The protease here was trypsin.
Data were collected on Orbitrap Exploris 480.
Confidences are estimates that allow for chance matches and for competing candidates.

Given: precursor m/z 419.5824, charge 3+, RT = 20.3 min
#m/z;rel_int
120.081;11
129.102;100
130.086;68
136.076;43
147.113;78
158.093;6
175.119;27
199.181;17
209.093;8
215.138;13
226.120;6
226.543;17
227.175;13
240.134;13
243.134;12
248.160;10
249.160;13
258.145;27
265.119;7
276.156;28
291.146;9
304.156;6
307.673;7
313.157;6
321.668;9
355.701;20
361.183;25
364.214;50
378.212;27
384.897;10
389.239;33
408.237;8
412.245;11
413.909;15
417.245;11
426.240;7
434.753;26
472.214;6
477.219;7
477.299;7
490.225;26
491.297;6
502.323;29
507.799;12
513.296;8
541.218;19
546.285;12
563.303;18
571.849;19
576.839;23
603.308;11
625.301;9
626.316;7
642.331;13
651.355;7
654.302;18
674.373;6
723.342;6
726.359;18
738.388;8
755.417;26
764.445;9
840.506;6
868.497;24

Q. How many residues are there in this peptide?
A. Length: 10 residues.

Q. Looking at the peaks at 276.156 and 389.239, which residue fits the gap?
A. Observed 113.083, residue mass 113.084, matched to leucine or isoleucine (L/I).

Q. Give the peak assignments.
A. 147.11 is y1 +K | 276.16 is y2 +E | 389.24 is y3 +L | 502.32 is y4 +I | 507.80 is y8++ | 571.85 is y9++ +K | 642.33 is b5 | 321.67 is b5++ | 755.42 is b6 +L | 378.21 is b6++ | 868.50 is b7 +I | 434.75 is b7++ | 491.30 is b8++ +L | 129.10 is y1-H2O | 130.09 is y1-NH3 | 258.15 is y2-H2O | 364.21 is y6-NH3++ | 226.12 is b2-NH3 | 625.30 is b5-NH3 | 313.16 is b5-NH3++ | 738.39 is b6-NH3 | 426.24 is b7-NH3++ | 840.51 is a7 | 413.91 is precursor-NH3+++ | 199.18 is LI-CO internal | 215.14 is EL-CO internal | 227.18 is LI internal | 243.13 is EL internal

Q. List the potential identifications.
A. NKRNELILEK
Match confidence: 99%
Likely co-fragmented peptide: M[+15.9949]GHAGAIIEGER/3 at m/z 419.54, with 175.12 is y1 | 361.18 is y3 | 490.23 is y4 | 541.22 is b6 | 603.31 is y5 | 654.30 is b7